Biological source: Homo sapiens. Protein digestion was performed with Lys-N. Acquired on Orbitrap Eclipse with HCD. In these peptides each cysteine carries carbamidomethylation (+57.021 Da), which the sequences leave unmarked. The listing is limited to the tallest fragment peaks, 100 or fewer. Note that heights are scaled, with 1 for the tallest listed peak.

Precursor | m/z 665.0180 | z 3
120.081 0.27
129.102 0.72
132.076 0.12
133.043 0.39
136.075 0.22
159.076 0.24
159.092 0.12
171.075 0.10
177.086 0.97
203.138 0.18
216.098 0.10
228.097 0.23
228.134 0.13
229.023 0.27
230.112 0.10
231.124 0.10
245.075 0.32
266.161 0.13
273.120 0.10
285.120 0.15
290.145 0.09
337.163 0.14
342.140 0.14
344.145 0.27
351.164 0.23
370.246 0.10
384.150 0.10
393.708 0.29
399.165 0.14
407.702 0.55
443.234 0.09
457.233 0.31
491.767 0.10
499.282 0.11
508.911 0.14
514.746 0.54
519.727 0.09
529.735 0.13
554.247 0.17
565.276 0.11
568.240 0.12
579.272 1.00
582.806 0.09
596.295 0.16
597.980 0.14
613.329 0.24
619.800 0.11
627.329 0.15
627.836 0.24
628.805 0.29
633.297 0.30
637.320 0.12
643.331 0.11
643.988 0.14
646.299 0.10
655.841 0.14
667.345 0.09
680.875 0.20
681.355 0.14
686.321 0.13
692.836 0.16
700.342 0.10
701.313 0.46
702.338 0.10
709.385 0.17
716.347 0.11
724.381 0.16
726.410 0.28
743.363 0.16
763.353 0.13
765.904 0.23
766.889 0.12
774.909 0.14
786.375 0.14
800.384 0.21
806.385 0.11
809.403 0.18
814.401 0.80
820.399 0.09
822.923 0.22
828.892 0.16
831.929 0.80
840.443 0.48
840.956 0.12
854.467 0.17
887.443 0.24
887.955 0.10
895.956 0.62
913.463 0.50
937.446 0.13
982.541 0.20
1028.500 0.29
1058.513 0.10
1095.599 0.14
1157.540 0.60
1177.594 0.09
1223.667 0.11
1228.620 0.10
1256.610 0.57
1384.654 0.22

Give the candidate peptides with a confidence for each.
KLQENLQQLQHSTNQLA, almost certain, 99%

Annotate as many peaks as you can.
y2: 203.14
b3: 370.25
b4: 499.28
b5: 613.33
b6: 726.41
b7: 854.47
b8++: 491.77
b9: 1095.60
b10: 1223.67
b11++: 680.88
b12++: 724.38
b13++: 774.91
b14++: 831.93
b15++: 895.96
b5-NH3: 596.30
b6-NH3: 709.39
b13-H2O++: 765.90
b14-H2O++: 822.92
b15-NH3++: 887.44
Probable co-eluting peptide: KHGCAFLVDEVQTGGGCTG, charge 3, m/z 664.97; its peaks: y2 177.09, b2 266.16, b5 554.25, b6 701.31, b7 814.40, b8 913.46, b10 1157.54, b11 1256.61, b12 1384.65